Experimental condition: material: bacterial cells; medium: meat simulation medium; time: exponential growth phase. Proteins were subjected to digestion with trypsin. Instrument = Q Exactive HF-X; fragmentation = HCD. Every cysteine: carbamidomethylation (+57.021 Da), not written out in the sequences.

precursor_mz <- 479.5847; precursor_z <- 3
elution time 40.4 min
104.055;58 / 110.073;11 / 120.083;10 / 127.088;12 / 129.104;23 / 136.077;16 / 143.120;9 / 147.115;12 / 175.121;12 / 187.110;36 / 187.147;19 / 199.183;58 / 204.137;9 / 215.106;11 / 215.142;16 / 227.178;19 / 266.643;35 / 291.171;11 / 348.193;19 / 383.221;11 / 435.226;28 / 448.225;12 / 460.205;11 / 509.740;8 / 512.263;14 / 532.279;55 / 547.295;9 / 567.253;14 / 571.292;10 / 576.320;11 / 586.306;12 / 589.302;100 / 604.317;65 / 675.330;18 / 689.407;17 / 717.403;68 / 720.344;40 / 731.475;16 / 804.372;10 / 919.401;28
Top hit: KGDFVGIMGPSGSGK - near certain, 99%
Error: +13.4 ppm
Explained intensity: 67%
Bonds covered: 11 of 14
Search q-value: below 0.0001
Measured neutral mass: 1435.732 Da
Order not shown by the fragments: K1-F4
Annotated peaks: 147.12 (y1); 204.14 (y2); 291.17 (y3); 348.19 (y4); 435.23 (y5); 532.28 (y6); 266.64 (y6++); 589.30 (y7); 720.34 (y8); 448.23 (b4); 547.30 (b5); 604.32 (b6); 717.40 (b7); 129.10 (y1-H2O); 187.11 (y2-NH3); 571.29 (y7-H2O); 586.31 (b6-H2O); 576.32 (a6); 689.41 (a7); 104.06 (immonium M); 120.08 (immonium F)